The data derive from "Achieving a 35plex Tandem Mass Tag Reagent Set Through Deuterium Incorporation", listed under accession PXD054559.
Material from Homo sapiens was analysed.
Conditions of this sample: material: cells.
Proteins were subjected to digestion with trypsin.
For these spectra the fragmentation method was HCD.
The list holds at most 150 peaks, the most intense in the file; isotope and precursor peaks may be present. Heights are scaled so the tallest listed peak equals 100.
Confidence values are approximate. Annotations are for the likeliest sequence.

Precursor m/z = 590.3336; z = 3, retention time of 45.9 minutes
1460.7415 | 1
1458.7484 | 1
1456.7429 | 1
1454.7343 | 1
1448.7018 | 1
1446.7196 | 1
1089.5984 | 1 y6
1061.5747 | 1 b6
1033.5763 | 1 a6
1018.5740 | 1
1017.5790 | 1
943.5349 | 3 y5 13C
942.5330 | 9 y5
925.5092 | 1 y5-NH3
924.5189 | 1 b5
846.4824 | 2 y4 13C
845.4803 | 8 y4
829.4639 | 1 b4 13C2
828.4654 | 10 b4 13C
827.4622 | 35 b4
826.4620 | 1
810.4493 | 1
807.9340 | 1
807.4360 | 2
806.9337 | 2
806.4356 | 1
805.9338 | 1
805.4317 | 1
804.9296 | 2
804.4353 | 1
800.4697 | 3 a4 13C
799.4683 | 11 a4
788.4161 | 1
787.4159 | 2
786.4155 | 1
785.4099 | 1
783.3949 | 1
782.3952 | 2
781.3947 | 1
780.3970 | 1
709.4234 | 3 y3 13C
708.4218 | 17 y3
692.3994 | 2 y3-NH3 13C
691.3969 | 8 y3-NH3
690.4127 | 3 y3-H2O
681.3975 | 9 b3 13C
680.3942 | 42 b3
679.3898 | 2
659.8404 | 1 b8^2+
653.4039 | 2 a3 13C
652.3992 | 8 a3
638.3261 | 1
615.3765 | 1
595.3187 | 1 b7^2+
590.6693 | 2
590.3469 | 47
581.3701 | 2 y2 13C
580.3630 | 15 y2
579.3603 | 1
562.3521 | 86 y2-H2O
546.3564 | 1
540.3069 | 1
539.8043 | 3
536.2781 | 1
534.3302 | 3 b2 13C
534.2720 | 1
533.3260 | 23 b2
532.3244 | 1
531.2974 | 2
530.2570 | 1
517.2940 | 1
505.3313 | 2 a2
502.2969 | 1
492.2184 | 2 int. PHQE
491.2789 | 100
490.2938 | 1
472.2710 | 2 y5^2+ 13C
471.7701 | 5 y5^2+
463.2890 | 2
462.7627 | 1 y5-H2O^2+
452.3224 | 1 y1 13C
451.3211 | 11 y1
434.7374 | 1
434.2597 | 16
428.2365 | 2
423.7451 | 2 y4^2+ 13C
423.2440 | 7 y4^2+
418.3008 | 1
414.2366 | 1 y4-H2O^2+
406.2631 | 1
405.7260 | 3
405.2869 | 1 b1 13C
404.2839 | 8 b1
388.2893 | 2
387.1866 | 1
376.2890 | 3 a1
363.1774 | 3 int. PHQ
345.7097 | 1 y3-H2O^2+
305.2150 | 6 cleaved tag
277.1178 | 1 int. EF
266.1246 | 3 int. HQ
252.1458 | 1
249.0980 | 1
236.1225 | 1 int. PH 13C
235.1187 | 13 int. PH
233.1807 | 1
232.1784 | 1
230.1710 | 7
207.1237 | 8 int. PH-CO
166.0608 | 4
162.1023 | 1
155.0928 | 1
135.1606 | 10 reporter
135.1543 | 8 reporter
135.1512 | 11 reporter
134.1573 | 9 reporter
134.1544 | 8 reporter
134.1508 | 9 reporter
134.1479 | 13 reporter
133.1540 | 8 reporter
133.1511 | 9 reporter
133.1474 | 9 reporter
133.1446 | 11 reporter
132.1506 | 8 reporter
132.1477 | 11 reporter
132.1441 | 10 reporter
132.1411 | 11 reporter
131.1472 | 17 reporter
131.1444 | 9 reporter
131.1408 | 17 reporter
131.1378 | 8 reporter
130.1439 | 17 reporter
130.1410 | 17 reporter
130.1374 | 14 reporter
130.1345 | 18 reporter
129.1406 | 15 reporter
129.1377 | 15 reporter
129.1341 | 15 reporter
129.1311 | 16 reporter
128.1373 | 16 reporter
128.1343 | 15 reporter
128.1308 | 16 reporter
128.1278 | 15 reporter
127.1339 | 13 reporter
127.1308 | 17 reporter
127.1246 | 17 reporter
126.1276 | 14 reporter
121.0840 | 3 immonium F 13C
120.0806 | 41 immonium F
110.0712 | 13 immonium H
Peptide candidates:
1. [+304.2071]-VEFFPHQEK[+304.2071] (prob. 99%)
Modified residues: a TMTpro tag on the N-terminus and a TMTpro tag on K9; Chemical formula: C71[13C]14H127N15[15N]4O21; Calculated mass: 1767.9805 Da; Precursor mass error: -0.9 ppm; Bond coverage: 8 of 8; From protein: RNA-binding protein 26 (RBM26, Q5T8P6); Species: Homo sapiens; Observed mass: 1767.979 Da; Residues the ladder does not order: none